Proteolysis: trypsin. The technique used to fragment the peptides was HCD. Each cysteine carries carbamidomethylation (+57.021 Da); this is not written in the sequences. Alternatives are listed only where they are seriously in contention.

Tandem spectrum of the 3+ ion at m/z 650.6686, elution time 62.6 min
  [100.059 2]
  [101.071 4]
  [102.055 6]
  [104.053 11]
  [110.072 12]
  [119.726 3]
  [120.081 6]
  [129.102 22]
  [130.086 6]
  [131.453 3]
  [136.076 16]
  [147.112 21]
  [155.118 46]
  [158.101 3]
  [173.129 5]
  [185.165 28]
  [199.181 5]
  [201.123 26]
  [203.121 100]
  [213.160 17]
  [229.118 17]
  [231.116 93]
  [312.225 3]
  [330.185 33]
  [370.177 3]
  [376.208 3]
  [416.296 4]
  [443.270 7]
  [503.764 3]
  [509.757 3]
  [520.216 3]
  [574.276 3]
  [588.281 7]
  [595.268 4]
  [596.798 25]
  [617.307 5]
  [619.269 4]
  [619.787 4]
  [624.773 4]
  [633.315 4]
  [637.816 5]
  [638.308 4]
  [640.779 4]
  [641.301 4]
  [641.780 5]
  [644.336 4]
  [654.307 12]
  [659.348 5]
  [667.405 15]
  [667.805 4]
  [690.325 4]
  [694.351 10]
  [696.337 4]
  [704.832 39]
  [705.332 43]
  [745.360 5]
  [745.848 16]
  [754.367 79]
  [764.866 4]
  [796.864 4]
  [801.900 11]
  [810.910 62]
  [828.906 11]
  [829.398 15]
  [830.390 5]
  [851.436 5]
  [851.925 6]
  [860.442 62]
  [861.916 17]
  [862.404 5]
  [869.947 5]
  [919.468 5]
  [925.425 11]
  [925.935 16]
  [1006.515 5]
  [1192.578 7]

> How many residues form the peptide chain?
Number of residues: 17.

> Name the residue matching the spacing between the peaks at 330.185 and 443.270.
The gap amounts to 113.085; the matching residue is leucine or isoleucine (L/I) at residue mass 113.084.

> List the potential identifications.
VMVIVTDGESHDNHRLK, probability 99%

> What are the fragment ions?
203.121 (a2) | 231.116 (b2) | 754.367 (y13²⁺) | 810.910 (y14²⁺) | 860.442 (y15²⁺) | 705.332 (y12²⁺ isotope) | 704.832 (y12²⁺) | 330.185 (b3) | 185.165 (int. VI-CO) | 201.123 (int. VT) | 596.798 (y10²⁺) | 129.102 (y1-H2O) | 147.112 (y1) | 213.160 (int. VI) | 745.848 (y13-NH3²⁺) | 667.405 (y5) | 654.307 (y11²⁺) | 110.072 (imm H) | 801.900 (y14-H2O²⁺) | 104.053 (imm M) | 443.270 (b4) | 1192.578 (y10) | 588.281 (y10-NH3²⁺) | 851.925 (y15-NH3²⁺) | 130.086 (y1-NH3) | 102.055 (imm E) | 851.436 (y15-H2O²⁺) | 173.129 (int. VT-CO) | 1006.515 (y8) | 745.360 (y13-H2O²⁺) | 416.296 (y3) | 690.325 (b13-H2O²⁺) | 503.764 (y8²⁺)

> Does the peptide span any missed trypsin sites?
1 altogether: after R15.

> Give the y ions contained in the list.
y1, y3, y5, y8, y10, y11, y12, y13, y14 and y15.

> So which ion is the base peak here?
At m/z 203.121 the ion is a2, which denotes the first 2 residues (VM), charge 1+, minus CO.